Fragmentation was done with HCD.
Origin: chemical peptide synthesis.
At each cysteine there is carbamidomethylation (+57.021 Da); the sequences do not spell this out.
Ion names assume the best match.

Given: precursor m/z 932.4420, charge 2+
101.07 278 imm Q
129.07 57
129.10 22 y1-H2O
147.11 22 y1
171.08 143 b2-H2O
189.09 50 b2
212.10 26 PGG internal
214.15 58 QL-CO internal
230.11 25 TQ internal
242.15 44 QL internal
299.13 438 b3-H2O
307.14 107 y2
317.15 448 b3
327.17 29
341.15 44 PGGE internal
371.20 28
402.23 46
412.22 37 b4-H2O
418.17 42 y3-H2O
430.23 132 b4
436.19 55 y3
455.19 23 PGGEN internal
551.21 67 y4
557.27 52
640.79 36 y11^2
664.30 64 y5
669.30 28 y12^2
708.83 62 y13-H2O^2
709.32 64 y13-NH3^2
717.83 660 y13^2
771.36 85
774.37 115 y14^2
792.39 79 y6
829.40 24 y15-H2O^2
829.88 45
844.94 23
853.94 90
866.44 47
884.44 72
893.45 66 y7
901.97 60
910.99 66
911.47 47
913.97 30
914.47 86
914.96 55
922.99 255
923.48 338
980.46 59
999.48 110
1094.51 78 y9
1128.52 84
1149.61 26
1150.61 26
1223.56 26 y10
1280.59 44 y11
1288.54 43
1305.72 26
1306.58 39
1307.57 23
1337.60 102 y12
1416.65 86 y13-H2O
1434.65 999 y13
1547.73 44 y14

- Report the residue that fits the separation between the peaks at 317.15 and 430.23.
  The spacing of 113.08 matches leucine or isoleucine (L/I), whose residue mass is 113.08.

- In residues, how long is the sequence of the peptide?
  It has 17 residues.

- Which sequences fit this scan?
  - STQLPGGENSTKLDECK (prob. 99%)